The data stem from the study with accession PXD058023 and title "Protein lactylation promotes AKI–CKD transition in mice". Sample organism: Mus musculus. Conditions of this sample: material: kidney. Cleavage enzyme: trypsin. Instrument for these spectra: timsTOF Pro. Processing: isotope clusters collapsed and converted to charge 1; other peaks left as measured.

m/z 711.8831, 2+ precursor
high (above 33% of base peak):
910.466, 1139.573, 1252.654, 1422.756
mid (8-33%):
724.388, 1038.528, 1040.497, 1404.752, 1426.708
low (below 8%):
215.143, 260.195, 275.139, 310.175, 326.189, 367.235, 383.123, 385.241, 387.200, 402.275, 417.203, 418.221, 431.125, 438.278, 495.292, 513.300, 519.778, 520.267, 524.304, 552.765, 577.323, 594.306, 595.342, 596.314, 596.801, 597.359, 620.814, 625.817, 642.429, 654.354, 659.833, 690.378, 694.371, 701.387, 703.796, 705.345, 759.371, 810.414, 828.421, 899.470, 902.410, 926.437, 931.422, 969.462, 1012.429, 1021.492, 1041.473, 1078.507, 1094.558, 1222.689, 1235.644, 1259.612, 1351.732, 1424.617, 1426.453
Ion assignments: {"310.175": "y2", "367.235": "b4-H2O", "385.241": "b4", "495.292": "b5-H2O", "513.300": "b5", "524.304": "y3", "595.342": "y4", "724.388": "y5", "810.414": "b7-H2O", "828.421": "b7", "899.470": "b8", "910.466": "y6", "1021.492": "y7-NH3", "1038.528": "y7", "1139.573": "y8", "1235.644": "y9-NH3", "1252.654": "y9", "1259.612": "b10-NH3", "1351.732": "y10", "1422.756": "parent"}
Suggested sequence: AVITQWEAK[+86.0368]YK
Match probability: 0.90
Precursor mass error: -2.7 ppm
Explained intensity: 68%
Bonds covered: 9 of 10
From protein: G kinase-anchoring protein 1 (Gkap1, Q9JMB0)
Taxon: Mus musculus